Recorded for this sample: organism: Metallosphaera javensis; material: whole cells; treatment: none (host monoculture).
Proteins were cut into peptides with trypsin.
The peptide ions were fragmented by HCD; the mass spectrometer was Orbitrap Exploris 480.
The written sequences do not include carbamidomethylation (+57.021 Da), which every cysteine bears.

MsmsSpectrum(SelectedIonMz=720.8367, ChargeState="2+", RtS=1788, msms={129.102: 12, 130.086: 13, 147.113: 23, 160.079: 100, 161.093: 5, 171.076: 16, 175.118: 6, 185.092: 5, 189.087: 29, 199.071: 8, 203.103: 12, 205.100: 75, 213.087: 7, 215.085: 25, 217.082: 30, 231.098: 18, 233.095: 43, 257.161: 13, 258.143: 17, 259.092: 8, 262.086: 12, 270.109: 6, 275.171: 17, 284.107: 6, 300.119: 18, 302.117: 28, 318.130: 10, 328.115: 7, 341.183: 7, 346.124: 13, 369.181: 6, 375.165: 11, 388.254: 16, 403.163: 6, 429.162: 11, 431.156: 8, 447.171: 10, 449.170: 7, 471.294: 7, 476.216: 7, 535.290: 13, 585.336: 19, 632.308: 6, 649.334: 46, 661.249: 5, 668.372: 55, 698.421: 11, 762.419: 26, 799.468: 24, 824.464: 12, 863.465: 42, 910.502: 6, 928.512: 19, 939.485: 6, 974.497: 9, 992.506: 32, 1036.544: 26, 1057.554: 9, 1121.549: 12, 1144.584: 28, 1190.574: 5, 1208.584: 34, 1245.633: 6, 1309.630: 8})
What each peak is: no assignments
Shortlist: not identified